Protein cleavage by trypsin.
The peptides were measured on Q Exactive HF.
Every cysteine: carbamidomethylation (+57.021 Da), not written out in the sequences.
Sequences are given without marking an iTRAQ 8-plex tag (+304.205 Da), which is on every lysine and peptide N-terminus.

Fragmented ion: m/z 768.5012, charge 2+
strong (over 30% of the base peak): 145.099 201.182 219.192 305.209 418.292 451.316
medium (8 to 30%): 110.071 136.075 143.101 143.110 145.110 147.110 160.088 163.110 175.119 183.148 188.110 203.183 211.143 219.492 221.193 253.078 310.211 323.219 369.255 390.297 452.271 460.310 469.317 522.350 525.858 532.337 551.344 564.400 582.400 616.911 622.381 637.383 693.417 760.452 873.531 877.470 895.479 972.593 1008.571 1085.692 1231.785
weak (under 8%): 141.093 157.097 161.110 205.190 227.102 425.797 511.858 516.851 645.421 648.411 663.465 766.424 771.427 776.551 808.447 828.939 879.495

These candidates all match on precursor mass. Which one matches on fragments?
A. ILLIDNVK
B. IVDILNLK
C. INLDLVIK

C, sequence INLDLVIK. Per candidate, the matched b and y ions number 3 for A, 5 for B and 11 for C.

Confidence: 99%
Peak labels:
cleaved tag 305.209
a1 390.297
b1 418.292
y1 451.316
b2 532.337
y7-NH3++ 551.344
y2 564.400
b3 645.421
y3 663.465
b4 760.452
y4 776.551
b5 873.531
b6 972.593
b7 1085.692